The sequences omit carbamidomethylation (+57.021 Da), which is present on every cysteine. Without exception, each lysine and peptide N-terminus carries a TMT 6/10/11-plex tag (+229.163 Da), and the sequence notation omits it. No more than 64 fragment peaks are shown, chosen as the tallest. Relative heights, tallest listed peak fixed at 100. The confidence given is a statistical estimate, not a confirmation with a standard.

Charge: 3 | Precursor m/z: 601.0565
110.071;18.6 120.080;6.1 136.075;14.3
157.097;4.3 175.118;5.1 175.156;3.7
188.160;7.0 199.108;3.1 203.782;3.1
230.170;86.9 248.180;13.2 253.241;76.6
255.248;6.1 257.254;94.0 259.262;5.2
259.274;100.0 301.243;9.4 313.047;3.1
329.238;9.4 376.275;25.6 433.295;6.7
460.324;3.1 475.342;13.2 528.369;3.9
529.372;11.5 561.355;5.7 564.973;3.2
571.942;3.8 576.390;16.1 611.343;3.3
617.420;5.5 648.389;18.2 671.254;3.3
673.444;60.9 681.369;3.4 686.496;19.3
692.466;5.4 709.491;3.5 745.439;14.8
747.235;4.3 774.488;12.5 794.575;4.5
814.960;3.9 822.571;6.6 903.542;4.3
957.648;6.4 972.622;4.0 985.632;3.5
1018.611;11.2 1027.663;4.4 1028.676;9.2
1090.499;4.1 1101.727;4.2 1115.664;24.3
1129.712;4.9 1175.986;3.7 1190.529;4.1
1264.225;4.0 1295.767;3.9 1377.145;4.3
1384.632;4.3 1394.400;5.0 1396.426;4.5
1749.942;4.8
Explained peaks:
376.275 y1 +K
475.342 y2 +V
576.390 y3 +T
673.444 y4 +P
774.488 y5 +T
1018.611 y7 +PF
1115.664 y8 +P
329.238 b1 +V
686.496 b2 +K
1027.663 b5 +PPF
903.542 y6-H2O
301.243 a1
120.080 immonium F
230.170 whole tag
ID: VKPPFTPTVK (very strong, 99%)
Precursor error: -0.3 ppm | Intensity explained: 36% | Bonds covered: 8 of 9 | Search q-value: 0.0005 | Taxon: Mytilus galloprovincialis | Measured neutral mass: 1800.148 Da | Order taken from the database: P4-F5
Likely interfering peptide: RPLILYAPSGAGK/3 at m/z 601.04, with y2 433.295, y4 561.355, y5 648.389, b4 709.491, y6 745.439, b5 822.571, b6 985.632

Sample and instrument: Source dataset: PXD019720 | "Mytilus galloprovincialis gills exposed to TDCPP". The sample was obtained from Mytilus galloprovincialis. Experimental condition: run type: fraction series; material: gills; mixed conditions: control, solvent control (acetone) and TDCPP 10 µg/L at 7 and 28 days; extract: high pH reversed-phase peptide fraction; fraction: fraction 8. For digestion, trypsin was used. MS used: LTQ Orbitrap Elite.